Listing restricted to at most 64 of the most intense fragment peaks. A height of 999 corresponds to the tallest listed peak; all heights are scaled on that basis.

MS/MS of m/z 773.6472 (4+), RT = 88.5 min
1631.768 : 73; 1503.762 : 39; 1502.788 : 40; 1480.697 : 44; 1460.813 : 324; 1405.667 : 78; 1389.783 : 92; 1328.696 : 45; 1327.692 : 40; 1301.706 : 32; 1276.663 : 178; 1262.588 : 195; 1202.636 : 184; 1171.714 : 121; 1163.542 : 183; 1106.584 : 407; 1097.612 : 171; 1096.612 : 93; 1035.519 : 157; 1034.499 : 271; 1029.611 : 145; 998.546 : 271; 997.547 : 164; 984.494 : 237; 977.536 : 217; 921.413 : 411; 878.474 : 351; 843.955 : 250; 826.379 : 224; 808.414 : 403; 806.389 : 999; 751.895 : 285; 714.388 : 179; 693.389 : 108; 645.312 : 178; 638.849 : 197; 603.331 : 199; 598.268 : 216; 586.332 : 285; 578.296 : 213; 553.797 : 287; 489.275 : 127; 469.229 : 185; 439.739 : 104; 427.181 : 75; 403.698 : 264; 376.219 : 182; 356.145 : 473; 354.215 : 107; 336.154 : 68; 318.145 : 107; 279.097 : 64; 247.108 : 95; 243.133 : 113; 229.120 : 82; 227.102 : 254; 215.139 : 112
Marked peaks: 376.219 = y3 +TQK, 578.296 = y5 +AM, 806.389 = y7 +PM, 403.698 = y7^2, 921.413 = y8 +D, 1034.499 = y9 +L, 1163.542 = y10 +E, 1405.667 = y12 +EL, 1631.768 = y14 +PE, 354.215 = b4, 693.389 = b7 +PEL, 878.474 = b9 +QG, 439.739 = b9^2, 977.536 = b10 +V, 489.275 = b10^2, 1106.584 = b11 +E, 553.797 = b11^2, 603.331 = b12^2 +V, 638.849 = b13^2 +A, 1389.783 = b14 +L, 1460.813 = b15 +A, 843.955 = b17^2 +PE, 984.494 = y18-H2O^2, 215.139 = int(EL-CO), 227.102 = int(PE), 229.120 = int(VE), 243.133 = int(EL), 356.145 = int(PEE), 427.181 = int(APEE), 469.229 = int(PEEL), 598.268 = int(PEELE)
Proposed peptide: KGPAPELQGVEVALAPEELELDPMAMTQK (0.99)
Elemental formula: C135H223N33O45S2
Calculated mass: 3090.5617 Da
Precursor error: -0.7 ppm
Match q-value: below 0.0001
Observed mass: 3090.560 Da

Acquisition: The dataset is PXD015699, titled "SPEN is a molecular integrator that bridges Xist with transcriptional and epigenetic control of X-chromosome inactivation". The sample under study is from Mus musculus. The sample: material: nuclear extract; extract: GFP-trap immunoprecipitate. The peptides come from proteins digested with trypsin. Instrument used: Q Exactive HF-X. Fragmentation used: HCD.